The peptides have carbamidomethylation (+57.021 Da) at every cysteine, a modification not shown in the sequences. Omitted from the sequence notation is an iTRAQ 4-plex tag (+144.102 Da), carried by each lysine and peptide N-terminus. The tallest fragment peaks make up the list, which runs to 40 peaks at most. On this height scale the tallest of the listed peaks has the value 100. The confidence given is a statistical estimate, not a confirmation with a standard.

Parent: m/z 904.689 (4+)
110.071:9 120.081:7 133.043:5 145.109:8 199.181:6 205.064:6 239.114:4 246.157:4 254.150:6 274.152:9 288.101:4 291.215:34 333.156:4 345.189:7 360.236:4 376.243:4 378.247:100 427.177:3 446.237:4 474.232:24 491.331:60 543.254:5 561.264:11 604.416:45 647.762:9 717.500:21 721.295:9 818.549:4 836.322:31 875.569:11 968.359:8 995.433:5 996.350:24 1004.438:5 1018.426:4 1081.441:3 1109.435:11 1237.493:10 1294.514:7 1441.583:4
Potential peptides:
1. EAESCDCLQGFQLTHSLGGGTGSGM[+15.9949]GTLLISK	99%
Modified residues: oxidation on M25
Formula: C145[13C]6H247N41[15N]2O53S3
Calculated monoisotopic mass: 3614.7259 Da
Share of listed intensity explained: 93%
Bond coverage: 19 of 31
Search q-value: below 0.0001
Observed mass: 3614.727 Da
Residues whose order the peaks leave open: Q12-S16, L17-M25
Matched peaks: 378.247 y2 | 491.331 y3 | 604.416 y4 | 291.215 y1 | 836.322 b6 | 996.350 b7 | 474.232 b3 | 717.500 y5 | 1109.435 b8 | 561.264 b4 | 875.569 y7 | 1237.493 b9 | 274.152 b1 | 110.071 imm. H | 721.295 b5 | 968.359 a7 | 145.109 tag ion | 120.081 imm. F | 345.189 b2 | 1294.514 b10 | 205.064 internal-GM[+15.9949] | 995.433 b16-H2O++ | 543.254 b4-H2O | 1004.438 b16++ | 133.043 imm. C(cam) | 246.157 a1 | 818.549 y6 | 446.237 a3 | 333.156 internal-QGF | 360.236 y2-H2O | 239.114 internal-TH | 1441.583 b11 | 1081.441 a8

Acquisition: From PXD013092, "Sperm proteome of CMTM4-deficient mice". The biological source of the sample is Mus musculus. Recorded for this sample: material: sperm; itraq mix: Cmtm4 knockout and wild type. enzyme=trypsin. Source instrument: Q Exactive.